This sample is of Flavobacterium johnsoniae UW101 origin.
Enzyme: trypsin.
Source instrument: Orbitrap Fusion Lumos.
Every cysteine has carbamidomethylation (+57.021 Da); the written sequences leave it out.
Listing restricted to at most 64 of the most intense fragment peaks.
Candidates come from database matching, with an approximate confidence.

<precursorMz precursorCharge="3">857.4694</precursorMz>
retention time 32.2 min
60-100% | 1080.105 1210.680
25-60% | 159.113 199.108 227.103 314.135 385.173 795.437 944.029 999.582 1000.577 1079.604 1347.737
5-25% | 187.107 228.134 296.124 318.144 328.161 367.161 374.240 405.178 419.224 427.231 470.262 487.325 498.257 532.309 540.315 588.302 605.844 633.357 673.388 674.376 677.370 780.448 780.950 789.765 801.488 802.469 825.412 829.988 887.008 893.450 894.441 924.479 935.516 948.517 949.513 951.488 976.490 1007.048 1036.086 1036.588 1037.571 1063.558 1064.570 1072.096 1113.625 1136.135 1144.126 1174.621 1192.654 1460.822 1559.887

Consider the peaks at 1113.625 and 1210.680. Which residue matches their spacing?
Observed difference: 97.055. Matching residue: proline (P). Residue mass: 97.053.

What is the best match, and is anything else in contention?
1. SVPESAINNVVIHPNPTKGELNIK (99%)

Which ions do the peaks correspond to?
159.113 = a2 | 187.107 = b2 | 199.108 = internal PT | 227.103 = internal PE | 228.134 = internal IN | 296.124 = internal PES-H2O | 314.135 = internal PES | 328.161 = internal NNV | 374.240 = y3 | 385.173 = internal PESA | 427.231 = internal NNVV | 470.262 = internal ELNI | 487.325 = y4 | 498.257 = internal PESAI | 605.844 = y11++ | 673.388 = y6 | 674.376 = y12++ | 780.448 = y14++ | 795.437 = y22+++ | 801.488 = y7 | 829.988 = y15++ | 887.008 = y16++ | 894.441 = b9-H2O | 935.516 = y17-NH3++ | 944.029 = y17++ | 949.513 = b18++ | 999.582 = y9 | 1000.577 = y18++ | 1036.086 = y19++ | 1036.588 = y19++ isotope | 1079.604 = y20++ | 1080.105 = y20++ isotope | 1113.625 = y10 | 1144.126 = y21++ | 1192.654 = y22++ | 1210.680 = y11 | 1347.737 = y12 | 1460.822 = y13 | 1559.887 = y14